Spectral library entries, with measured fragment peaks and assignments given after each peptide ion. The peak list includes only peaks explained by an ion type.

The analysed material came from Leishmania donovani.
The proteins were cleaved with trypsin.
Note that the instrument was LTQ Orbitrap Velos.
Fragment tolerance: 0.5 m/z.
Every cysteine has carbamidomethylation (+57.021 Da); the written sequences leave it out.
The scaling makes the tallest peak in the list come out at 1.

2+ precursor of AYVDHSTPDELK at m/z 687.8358
235.19 <0.242> b2
260.15 <0.313> y2
334.14 <0.255> b3
558.34 <0.714> b10²⁺ or a5
586.24 <0.258> b5
601.43 <0.286> y5
652.36 <0.977> y11²⁺
702.34 <0.548> y6
756.33 <0.567> b7-H2O
789.39 <0.901> y7
926.56 <0.239> y8
1041.59 <1.000> y9
1115.65 <0.770> b10
Posterior probability: 99%

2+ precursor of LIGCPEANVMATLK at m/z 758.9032
227.12 <0.048> b2
416.24 <0.059> a4
444.23 <0.155> b4
537.30 <0.041> y10²⁺
563.24 <0.063> y5
776.36 <0.048> y7
847.49 <0.042> y8
937.54 <0.036> b9-NH3
976.53 <0.046> y9
1073.53 <1.000> y10
1156.57 <0.024> b11
1290.60 <0.204> y12
Posterior probability: 99%

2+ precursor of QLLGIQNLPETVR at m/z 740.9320
355.20 <0.084> b3
375.19 <0.054> y3
395.24 <0.104> b4-NH3
412.31 <0.055> b4
497.29 <0.041> a5
504.32 <0.083> y4
507.26 <0.038> b5-H2O
508.31 <0.063> b5-NH3
525.23 <0.035> b5
601.37 <1.000> y5
635.45 <0.057> b6-H2O
696.36 <0.044> y6-H2O
714.44 <0.264> y6
750.46 <0.110> b7-NH3
828.45 <0.246> y7
862.51 <0.075> b8-H2O
863.53 <0.378> b8-NH3
880.56 <0.075> b8
939.48 <0.144> y8-NH3
956.45 <0.385> y8
957.49 <0.073> y8+i
1052.60 <0.077> y9-NH3
1069.54 <0.062> y9
1089.65 <0.046> b10-NH3
1126.56 <0.310> y10
1239.84 <0.133> y11
1306.68 <0.051> b12
Posterior probability: 99%